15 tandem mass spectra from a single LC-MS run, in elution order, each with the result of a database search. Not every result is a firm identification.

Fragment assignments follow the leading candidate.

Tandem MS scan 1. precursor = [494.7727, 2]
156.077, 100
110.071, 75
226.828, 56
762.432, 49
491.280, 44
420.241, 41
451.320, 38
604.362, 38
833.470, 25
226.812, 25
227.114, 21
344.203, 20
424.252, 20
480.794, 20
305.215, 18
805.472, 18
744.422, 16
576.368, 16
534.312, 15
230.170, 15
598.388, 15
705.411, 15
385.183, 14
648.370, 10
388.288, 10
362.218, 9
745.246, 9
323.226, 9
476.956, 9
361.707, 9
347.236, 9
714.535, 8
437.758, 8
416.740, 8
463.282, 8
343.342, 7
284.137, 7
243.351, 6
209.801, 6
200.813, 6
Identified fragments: y1 +H at 156.077, y2 +A at 227.114, y3 +G at 284.137, y4 +T at 385.183, b1 +(tmtpro)-D at 420.241, b2 +A at 491.280, b3 +L at 604.362, b4 +T at 705.411, b5 +G at 762.432, b6 +A at 833.470, b5-18 at 744.422, a2 at 463.282, a3 at 576.368, a6 at 805.472, imm H at 110.071, tag ion at 305.215
Putative peptide: (tmtpro)-DALTGAH
How sure: high
Elemental formula: C36[13C]7H70N10[15N]2O14
Calculated monoisotopic mass: 987.5310 Da
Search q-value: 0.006
Observed mass: 987.531 Da
Order taken from the database: none

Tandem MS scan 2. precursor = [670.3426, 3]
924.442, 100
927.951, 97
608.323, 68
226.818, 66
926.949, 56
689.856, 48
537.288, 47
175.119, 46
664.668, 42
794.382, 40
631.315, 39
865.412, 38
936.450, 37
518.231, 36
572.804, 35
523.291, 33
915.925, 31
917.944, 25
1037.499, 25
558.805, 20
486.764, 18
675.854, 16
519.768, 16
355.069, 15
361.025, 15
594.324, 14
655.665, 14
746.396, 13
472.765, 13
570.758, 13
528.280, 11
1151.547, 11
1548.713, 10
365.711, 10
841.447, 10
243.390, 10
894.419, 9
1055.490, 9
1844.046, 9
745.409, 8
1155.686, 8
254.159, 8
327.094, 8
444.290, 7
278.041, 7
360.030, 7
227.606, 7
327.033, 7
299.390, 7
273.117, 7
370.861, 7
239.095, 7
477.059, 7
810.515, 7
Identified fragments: y1 +R at 175.119, y5 at 518.231, y6 +I at 631.315, y7 +Y at 794.382, y8 +A at 865.412, y9 +A at 936.450, y10 +T at 1037.499, y11 +N at 1151.547, y15 at 1548.713, b4^2 at 365.711, b6^2 +QN at 486.764, b7^2 +T at 537.288, b8^2 +A at 572.804, b9^2 +A at 608.323, b10^2 +Y at 689.856, b11^2 +I at 746.396, b15^2 at 917.944, y2-17 at 273.117, b5-17 at 841.447, b7-18^2 at 528.280, precursor-17^3 at 664.668
Putative peptide: (tmtpro)-RTD(-h2o)AQNTAAYIGNGDR
How sure: low
Next best: (tmtpro)-RT(-h2o)DAQNTAAYIGNGDR, low
Same sequence; the site is what is uncertain.
Observed mass: 2008.006 Da

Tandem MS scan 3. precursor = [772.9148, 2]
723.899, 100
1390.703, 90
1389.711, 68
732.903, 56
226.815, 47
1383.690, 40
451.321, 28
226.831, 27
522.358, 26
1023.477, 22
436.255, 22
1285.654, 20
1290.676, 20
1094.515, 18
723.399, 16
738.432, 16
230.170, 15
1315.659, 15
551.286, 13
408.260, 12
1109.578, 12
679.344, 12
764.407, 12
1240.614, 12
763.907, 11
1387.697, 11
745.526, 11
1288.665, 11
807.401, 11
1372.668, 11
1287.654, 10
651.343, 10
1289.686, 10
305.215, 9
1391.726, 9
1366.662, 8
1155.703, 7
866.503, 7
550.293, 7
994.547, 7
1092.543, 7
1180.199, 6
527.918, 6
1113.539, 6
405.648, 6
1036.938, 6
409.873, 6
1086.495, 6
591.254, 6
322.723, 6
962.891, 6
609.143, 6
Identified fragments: y1 +K(tmtpro) at 451.321, y2 +A at 522.358, y4 +SQ(deam) at 738.432, y7 +NEQ at 1109.578, b1 +(tmtpro)-M at 436.255, b2 +N at 550.293, b3 +E at 679.344, b4 +Q at 807.401, b6 +SQ(deam) at 1023.477, b7 +A at 1094.515, y7-17 at 1092.543, a1 at 408.260, a3 at 651.343, precursor-18^2 at 763.907, precursor-17^2 at 764.407, tag ion at 305.215
Putative peptide: (tmtpro)-MNEQSQ(deam)AK(tmtpro)
How sure: high
Elemental formula: C52[13C]14H111N13[15N]4O22S
Calculated monoisotopic mass: 1543.8161 Da
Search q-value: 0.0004
Observed mass: 1543.815 Da
Order taken from the database: S5-Q6

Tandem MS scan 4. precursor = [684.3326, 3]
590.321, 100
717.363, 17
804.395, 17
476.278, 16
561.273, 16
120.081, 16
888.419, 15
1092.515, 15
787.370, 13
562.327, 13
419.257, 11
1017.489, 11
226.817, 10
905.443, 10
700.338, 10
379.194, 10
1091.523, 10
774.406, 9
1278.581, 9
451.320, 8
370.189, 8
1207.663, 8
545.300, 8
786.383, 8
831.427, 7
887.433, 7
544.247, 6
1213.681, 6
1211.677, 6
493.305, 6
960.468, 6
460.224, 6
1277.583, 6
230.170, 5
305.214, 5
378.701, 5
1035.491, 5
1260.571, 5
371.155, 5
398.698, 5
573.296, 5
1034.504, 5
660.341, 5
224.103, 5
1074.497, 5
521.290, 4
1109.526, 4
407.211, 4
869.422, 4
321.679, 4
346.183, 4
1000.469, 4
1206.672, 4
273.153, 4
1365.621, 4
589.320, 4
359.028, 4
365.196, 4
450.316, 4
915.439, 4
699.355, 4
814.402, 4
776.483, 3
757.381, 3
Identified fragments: y3 +NGR at 346.183, y4 +N at 460.224, y5 +T at 561.273, y6 +V at 660.341, y7 +G at 717.363, y8 +S at 804.395, y9 +T(-h2o) at 887.433, y10 +F at 1034.504, y11 +G at 1091.523, y13 +GE at 1277.583, b1 +(tmtpro)-N at 419.257, b2 +G at 476.278, b3 +N at 590.321, b5 +PS at 774.406, b6 +G at 831.427, b7 +E at 960.468, b8 +G at 1017.489, y5-17 at 544.247, y7-18 at 699.355, y7-17 at 700.338, y8-18 at 786.383, y8-17 at 787.370, y9-18 at 869.422, y11-17 at 1074.497, b3-17 at 573.296, b5-17 at 757.381, b6-17 at 814.402, b8-17 at 1000.469, a3 at 562.327, int PSGE at 371.155, imm F at 120.081, tag ion at 305.214, y13+i at 1278.581
Putative peptide: (tmtpro)-NGNPSGEGFT(-h2o)SGVTNNGR
How sure: fairly high
Elemental formula: C78[13C]7H132N26[15N]2O31
Calculated monoisotopic mass: 2049.9789 Da
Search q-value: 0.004
Observed mass: 2049.976 Da
Order taken from the database: P4-S5, N16-R18

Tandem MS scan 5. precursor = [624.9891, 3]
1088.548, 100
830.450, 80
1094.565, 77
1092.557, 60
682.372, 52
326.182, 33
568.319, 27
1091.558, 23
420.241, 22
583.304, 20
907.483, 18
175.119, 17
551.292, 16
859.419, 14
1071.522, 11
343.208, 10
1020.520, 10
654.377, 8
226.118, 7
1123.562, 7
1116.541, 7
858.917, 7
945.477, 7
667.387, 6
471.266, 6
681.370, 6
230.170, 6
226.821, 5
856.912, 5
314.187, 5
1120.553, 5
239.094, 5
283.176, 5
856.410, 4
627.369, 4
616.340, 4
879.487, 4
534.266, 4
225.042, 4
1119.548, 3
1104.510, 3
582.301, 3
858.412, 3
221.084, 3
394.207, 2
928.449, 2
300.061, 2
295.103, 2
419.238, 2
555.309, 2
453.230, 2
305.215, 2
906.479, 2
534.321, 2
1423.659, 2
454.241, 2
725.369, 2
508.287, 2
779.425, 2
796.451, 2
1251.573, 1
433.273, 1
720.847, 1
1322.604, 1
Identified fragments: y1 +R at 175.119, y4 +PQA at 471.266, y5 +R at 627.369, y5^2 at 314.187, y7^2 +YD at 453.230, y12^2 at 720.847, b1 +(tmtpro)-Q at 433.273, b2 +T at 534.321, y4-17 at 454.241, y6-17 at 725.369, y9-17 at 1104.510, y10-17 at 1251.573, y11-17 at 1322.604, y12-17 at 1423.659, tag ion at 305.215
Putative peptide: (tmtpro)-QTAFSQ(deam)YDRPQAR
How sure: medium
Observed mass: 1871.945 Da

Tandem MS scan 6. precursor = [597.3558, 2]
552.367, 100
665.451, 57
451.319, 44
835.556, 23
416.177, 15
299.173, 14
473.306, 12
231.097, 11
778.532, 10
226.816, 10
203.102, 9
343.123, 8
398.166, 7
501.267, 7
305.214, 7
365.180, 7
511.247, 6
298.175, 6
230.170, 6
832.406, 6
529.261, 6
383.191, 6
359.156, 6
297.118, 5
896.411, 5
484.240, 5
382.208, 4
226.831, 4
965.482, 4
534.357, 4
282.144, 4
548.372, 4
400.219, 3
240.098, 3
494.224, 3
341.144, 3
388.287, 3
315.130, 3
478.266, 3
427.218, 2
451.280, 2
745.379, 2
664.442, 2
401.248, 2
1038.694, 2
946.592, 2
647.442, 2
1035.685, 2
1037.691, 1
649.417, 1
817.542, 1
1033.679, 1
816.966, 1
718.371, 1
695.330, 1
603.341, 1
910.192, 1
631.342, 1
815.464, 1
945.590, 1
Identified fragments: y1 +K(tmtpro) at 451.319, y2 +T at 552.367, y3 +I at 665.451, y4 +L at 778.532, y5 +G at 835.556, b2 +TE at 231.097, b3 +Q at 359.156, b4 +G at 416.177, b5 +L at 529.261, y2-18 at 534.357, y3-18 at 647.442, y5-18 at 817.542, y6-17 at 946.592, y6-18^2 at 473.306, b3-18 at 341.144, b4-18 at 398.166, b5-18 at 511.247, a2 at 203.102, a5 at 501.267, int EQG-18 at 297.118, int QGL at 299.173, int EQG at 315.130, tag ion at 305.214
Putative peptide: TEQGLITK(tmtpro)
How sure: high
Elemental formula: C46[13C]7H93N11[15N]2O17
Calculated monoisotopic mass: 1192.6988 Da
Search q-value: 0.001
Observed mass: 1192.697 Da
Order taken from the database: T1-E2

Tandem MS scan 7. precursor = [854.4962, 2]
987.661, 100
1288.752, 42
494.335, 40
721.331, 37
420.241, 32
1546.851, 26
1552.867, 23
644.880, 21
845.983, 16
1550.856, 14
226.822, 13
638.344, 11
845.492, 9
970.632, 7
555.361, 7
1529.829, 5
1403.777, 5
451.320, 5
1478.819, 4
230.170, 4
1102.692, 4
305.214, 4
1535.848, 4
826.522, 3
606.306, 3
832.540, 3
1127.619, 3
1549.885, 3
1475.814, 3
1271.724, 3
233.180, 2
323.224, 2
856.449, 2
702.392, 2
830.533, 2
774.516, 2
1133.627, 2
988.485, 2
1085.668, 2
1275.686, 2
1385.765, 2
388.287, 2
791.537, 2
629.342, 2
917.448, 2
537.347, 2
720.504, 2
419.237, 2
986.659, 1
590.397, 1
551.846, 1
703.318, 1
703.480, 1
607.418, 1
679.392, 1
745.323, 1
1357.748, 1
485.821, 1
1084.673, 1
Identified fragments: y1 +K(tmtpro) at 451.320, y2 +R at 607.418, y3 +I at 720.504, y4 +A at 791.537, y6 +PV at 987.661, y6^2 at 494.335, y7 +D at 1102.692, y7^2 at 551.846, y9 +GE at 1288.752, y9^2 at 644.880, b1 +(tmtpro)-N(deam) at 420.241, b3 +GE at 606.306, b4 +D at 721.331, b6 +PV at 917.448, b7 +A at 988.485, b9^2 +IR at 629.342, y2-17 at 590.397, y3-17 at 703.480, y4-17 at 774.516, y6-17 at 970.632, y6-17^2 at 485.821, y7-18 at 1084.673, y7-17 at 1085.668, y9-17 at 1271.724, b4-18 at 703.318, precursor-18^2 at 845.492, precursor-17^2 at 845.983, int PVAIR at 537.347, tag ion at 305.214
Putative peptide: (tmtpro)-N(deam)GEDPVAIRK(tmtpro)
How sure: high
Elemental formula: C62[13C]14H128N16[15N]4O23
Calculated monoisotopic mass: 1706.9812 Da
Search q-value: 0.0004
Observed mass: 1706.978 Da
Order taken from the database: G2-E3, P5-V6

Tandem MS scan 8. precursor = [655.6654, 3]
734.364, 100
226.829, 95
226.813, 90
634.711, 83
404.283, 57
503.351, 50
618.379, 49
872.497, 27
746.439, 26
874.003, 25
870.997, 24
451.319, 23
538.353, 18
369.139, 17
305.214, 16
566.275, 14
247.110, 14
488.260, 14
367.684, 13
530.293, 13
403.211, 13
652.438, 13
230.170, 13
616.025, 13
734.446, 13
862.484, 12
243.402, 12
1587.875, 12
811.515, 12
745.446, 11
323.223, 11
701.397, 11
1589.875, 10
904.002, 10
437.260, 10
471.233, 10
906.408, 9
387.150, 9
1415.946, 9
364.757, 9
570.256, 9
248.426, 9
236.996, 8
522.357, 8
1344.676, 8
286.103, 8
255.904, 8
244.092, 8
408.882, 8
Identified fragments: y2 +PM at 247.110, y3 +R at 403.211, y4 +Y at 566.275, y6 +PA at 734.364, y6^2 at 367.684, y8 +GD at 906.408, b1 +(tmtpro)-V at 404.283, b2 +V at 503.351, b3 +D at 618.379, b4 +Q at 746.439, int AGD at 244.092, int PAYR at 488.260, tag ion at 305.214
Putative peptide: (tmtpro)-VVDQQNAGDPAYRPM
How sure: high
Elemental formula: C78[13C]7H134N22[15N]2O27S
Calculated monoisotopic mass: 1963.9747 Da
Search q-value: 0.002
Observed mass: 1963.974 Da
Order taken from the database: Q5-A7, G8-D9, P10-A11, P14-M15

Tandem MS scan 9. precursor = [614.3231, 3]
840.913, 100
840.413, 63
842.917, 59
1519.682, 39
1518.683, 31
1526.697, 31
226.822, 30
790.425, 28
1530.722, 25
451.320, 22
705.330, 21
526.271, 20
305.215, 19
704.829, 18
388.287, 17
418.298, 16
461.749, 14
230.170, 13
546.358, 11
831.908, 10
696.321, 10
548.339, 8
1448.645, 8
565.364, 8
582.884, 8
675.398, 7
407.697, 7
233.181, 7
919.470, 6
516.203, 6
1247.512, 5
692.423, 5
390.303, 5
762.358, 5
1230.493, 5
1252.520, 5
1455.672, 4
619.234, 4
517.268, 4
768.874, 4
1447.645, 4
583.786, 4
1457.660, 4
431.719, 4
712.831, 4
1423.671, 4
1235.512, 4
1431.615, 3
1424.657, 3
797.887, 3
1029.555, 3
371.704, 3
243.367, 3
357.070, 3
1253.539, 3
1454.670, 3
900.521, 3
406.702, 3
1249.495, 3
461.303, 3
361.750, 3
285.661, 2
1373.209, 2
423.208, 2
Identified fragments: y1 +K(tmtpro) at 451.320, y2 +N at 565.364, y5 +SFT at 900.521, y6^2 +E(na) at 526.271, y7^2 +D at 583.786, y9 +QE at 1423.671, b1 +(tmtpro)-L at 418.298, b2 +Q at 546.358, b3 +E at 675.398, b4 +D at 790.425, y2-17 at 548.339, y6-18^2 at 517.268, a1 at 390.303, tag ion at 305.215
Putative peptide: (tmtpro)-LQEDESFTNK(tmtpro), carrying a sodium ion in place of a proton (+21.982 Da) at an undetermined site
How sure: fairly high
Observed mass: 1839.947 Da

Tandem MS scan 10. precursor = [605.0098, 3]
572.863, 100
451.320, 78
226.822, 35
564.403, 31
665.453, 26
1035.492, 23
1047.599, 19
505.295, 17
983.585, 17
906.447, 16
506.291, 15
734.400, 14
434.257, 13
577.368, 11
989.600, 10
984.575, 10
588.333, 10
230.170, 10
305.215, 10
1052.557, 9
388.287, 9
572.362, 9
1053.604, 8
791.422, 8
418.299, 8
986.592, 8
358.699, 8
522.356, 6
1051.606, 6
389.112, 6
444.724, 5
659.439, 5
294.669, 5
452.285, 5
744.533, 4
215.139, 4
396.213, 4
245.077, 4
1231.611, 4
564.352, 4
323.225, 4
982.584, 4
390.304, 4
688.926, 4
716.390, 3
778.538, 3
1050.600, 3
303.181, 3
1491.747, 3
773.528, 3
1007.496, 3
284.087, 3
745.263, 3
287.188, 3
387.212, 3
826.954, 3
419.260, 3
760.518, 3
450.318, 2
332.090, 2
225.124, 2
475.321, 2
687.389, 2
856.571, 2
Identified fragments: y1 +K(tmtpro) at 451.320, y2 +I at 564.403, y3 +T at 665.453, y4 +L at 778.538, b1 +(tmtpro)-Q(deam) at 434.257, b2 +A at 505.295, b4 +TQ at 734.400, b5 +G at 791.422, b6 +D at 906.447, b7 +E at 1035.492, b3-18 at 588.333, b4-18 at 716.390, b9-18 at 1231.611, a7 at 1007.496, tag ion at 305.215
Putative peptide: (tmtpro)-Q(deam)ATQGDELTIK(tmtpro)
How sure: high
Elemental formula: C66[13C]14H135N15[15N]4O27
Calculated monoisotopic mass: 1812.0126 Da
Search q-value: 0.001
Observed mass: 1812.008 Da
Order taken from the database: T3-Q4

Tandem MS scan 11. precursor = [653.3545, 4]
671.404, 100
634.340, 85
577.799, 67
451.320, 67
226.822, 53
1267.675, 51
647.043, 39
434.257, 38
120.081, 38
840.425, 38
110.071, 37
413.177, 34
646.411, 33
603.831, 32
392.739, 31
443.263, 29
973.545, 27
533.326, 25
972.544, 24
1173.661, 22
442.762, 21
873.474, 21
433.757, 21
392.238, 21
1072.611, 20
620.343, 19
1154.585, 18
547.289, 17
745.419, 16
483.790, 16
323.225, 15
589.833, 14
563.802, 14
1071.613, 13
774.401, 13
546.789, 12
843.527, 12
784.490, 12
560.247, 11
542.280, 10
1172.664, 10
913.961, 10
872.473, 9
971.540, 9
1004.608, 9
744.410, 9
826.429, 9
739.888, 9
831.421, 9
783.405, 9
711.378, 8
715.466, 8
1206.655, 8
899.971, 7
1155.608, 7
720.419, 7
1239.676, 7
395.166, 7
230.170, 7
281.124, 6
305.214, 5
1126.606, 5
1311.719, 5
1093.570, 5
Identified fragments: y1 +K(tmtpro) at 451.320, y3 +GY at 671.404, y4 +I at 784.490, b7^2 at 542.280, b8 +A at 1154.585, b8^2 at 577.799, b9 +I at 1267.675, b9^2 at 634.340, b11^2 +PG at 711.378, b12^2 +G at 739.888, b13^2 +S at 783.405, b14^2 +N at 840.425, b15^2 +F at 913.961, b13-18^2 at 774.401, b14-18^2 at 831.421, a9 at 1239.676, int PGGSN at 413.177, int PGGSNF at 560.247, imm H at 110.071, imm F at 120.081, tag ion at 305.214
Putative peptide: (tmtpro)-Q(-nh3)IWHSSGAIPGGSNFIGYK(tmtpro)
How sure: medium
Observed mass: 2609.389 Da

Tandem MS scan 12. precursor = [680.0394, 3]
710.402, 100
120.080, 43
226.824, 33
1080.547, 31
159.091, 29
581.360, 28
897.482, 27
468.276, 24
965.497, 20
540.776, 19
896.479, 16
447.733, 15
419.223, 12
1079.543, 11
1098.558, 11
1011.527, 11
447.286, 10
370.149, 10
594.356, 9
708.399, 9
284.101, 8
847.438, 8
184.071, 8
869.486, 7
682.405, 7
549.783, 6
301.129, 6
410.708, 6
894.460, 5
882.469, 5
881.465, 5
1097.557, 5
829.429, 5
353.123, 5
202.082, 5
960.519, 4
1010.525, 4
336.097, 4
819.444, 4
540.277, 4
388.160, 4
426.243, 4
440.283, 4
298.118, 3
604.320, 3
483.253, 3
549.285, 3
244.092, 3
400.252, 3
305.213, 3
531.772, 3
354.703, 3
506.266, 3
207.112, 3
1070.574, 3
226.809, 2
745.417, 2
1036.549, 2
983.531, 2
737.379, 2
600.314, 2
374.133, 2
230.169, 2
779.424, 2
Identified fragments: y5 at 604.320, y8 +GSV at 847.438, y9 +L at 960.519, b2 +(tmtpro)-AA at 447.286, b3 +F at 594.356, b4 +N at 708.399, b6 +EG at 894.460, b7 +A at 965.497, y8-18 at 829.429, imm F at 120.080, tag ion at 305.213
Putative peptide: (tmtpro)-AAFNEGAILGSVVNFS(-h2o)R
How sure: low
Next best: (tmtpro)-AAFNEGAILGS(-h2o)VVNFSR, very low
Same sequence; the site is what is uncertain.
Observed mass: 2037.096 Da

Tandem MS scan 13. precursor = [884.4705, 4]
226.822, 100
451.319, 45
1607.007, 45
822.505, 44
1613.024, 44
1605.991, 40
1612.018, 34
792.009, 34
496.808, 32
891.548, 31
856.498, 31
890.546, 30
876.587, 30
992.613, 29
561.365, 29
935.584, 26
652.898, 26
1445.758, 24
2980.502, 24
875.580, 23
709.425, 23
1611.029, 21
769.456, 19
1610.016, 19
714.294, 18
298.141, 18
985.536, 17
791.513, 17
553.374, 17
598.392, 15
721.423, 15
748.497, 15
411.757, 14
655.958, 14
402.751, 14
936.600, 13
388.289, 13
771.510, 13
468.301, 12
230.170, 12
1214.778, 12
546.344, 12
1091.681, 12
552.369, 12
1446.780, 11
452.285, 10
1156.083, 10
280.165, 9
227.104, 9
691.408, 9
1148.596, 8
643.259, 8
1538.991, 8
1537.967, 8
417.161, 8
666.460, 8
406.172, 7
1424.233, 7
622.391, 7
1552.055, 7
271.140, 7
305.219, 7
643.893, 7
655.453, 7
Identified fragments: y1 +K(tmtpro) at 451.319, y2 +F at 598.392, y4 +GN at 769.456, y5 +S at 856.498, y6 +E at 985.536, y7 +Y at 1148.596, y10 +PVT at 1445.758, b1 +(tmtpro)-F at 452.285, b3 +LG at 622.391, b4 +S at 709.425, b5 +L at 822.505, b6 +I at 935.584, b7 +G at 992.613, b8 +V at 1091.681, y19-18^2 at 1156.083, b4-18 at 691.408, int GVN at 271.140, int APE at 298.141, int SGNF at 406.172, int EASE at 417.161, int PEASEE at 643.259
Putative peptide: (tmtpro)-FLGSLIGVNVAPEASEEAPVTYESGNFK(tmtpro) picked at isotope +1
How sure: high
Elemental formula: C148[13C]14H251N33[15N]4O50
Calculated monoisotopic mass: 3532.8587 Da
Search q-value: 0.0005
Observed mass: 3533.853 Da (M+1 peak)
Order taken from the database: L2-G3, N9-A18, P19-T21, G25-N26

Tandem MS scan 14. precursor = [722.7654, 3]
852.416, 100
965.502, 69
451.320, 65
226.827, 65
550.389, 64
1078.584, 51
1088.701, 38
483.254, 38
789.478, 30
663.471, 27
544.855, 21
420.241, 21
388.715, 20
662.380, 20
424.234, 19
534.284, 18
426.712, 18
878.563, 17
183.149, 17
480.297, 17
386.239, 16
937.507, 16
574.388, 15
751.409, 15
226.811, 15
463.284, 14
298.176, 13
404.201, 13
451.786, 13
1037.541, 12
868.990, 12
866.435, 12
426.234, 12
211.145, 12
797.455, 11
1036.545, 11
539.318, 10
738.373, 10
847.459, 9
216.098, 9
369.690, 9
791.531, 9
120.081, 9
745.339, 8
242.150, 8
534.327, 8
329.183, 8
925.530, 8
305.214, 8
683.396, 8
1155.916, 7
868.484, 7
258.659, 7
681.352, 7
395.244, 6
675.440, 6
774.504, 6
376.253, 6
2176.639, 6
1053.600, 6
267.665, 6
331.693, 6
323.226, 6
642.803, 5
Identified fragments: y1 +K(tmtpro) at 451.320, y2 +V at 550.389, y3 +L at 663.471, y4 +Q at 791.531, y5 +S at 878.563, y7 +PL at 1088.701, y7^2 at 544.855, b1 +(tmtpro)-N(deam) at 420.241, b2 +N at 534.284, b3 +F at 681.352, b4 +G at 738.373, b5 +N at 852.416, b6 +L at 965.502, b7 +I at 1078.584, y4-17 at 774.504, a6 at 937.507, int IP-28 at 183.149, int IP at 211.145, int SQ at 216.098, int QL at 242.150, int PLS at 298.176, int LSQ at 329.183, int PLSQ at 426.234, int PLSQL at 539.318, imm F at 120.081, tag ion at 305.214
Putative peptide: (tmtpro)-N(deam)NFGNLIPLSQLVK(tmtpro)
How sure: fairly high
Elemental formula: C87[13C]14H166N20[15N]4O27
Calculated monoisotopic mass: 2165.2705 Da
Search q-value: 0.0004
Observed mass: 2165.274 Da
Order taken from the database: P8-L9

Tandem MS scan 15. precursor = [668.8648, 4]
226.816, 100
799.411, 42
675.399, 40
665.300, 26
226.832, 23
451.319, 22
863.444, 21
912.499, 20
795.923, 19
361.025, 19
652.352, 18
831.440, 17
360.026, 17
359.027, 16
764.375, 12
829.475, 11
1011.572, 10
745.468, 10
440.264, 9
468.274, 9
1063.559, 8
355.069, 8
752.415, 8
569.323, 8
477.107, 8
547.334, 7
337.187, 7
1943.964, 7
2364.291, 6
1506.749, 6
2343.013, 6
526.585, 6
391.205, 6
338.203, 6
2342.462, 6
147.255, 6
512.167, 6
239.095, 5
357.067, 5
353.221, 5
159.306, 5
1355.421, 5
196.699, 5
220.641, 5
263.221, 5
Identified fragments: y1 +K(tmtpro) at 451.319, y10^2 at 652.352, y12^2 +TV at 752.415, y13^2 +S at 795.923, y14^2 +A at 831.440, b1 +(tmtpro)-Y at 468.274, b2 +T at 569.323, b4 +TE at 799.411, b5 +I at 912.499, b6 +V at 1011.572
Putative peptide: (tmtpro)-YTTEIVASTVQFLGAAGGEK(tmtpro), carrying a sodium ion in place of a proton (+21.982 Da) at an undetermined site
How sure: low
Observed mass: 2671.430 Da

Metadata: Proteolytic enzyme: trypsin. The experiment used Orbitrap Fusion Lumos as its mass spectrometer.